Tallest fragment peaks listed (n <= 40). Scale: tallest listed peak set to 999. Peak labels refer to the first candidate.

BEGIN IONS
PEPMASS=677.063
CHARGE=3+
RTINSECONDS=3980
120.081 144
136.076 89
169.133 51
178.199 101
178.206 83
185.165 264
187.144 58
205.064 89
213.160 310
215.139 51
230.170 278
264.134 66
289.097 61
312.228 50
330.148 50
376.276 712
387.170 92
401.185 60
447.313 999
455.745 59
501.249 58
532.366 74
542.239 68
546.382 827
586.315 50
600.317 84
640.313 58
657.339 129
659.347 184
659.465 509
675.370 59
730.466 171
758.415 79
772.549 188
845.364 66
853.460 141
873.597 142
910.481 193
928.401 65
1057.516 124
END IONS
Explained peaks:
mz,ion
376.276,y1
447.313,y2
546.382,y3
659.465,y4
772.549,y5
873.597,y6
213.160,b2
312.228,b3
600.317,b6
657.339,b7
853.460,b9
910.481,b10
1057.516,b11
185.165,a2
187.144,internal TL-CO
205.064,internal GM(ox)
215.139,internal TL
289.097,internal C(cam)GA
401.185,internal PVGM(ox)
230.170,cleaved tag
Leading candidate: VLVC(cam)GAGPVGM(ox)VTLLVAK(tmt) (0.99)
PTMs: carbamidomethylation on C4, oxidation on M11 and a TMT 6/10/11-plex tag on K18 | Elemental formula: C88[13C]4H162N21[15N]O24S2 | Calculated mass: 2028.1678 Da | Source protein: Sorbitol dehydrogenase (Sord, Q64442) | Species: Mus musculus | Precursor neutral mass: 2028.167 Da

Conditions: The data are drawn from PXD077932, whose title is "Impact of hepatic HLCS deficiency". Source organism: Mus musculus. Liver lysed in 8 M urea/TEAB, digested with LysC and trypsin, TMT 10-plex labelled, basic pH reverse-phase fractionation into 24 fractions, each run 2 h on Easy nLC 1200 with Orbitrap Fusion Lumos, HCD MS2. Sample conditions: run type: fraction series; material: liver; genotype: Hlcs floxed; time: 24 h fasted; tmt mix: eGFP-injected control and iCre-injected Hlcs liver knockout; fraction: 10. Digestion enzyme: trypsin. Spectra were acquired by HCD fragmentation; the instrument was Orbitrap Fusion Lumos.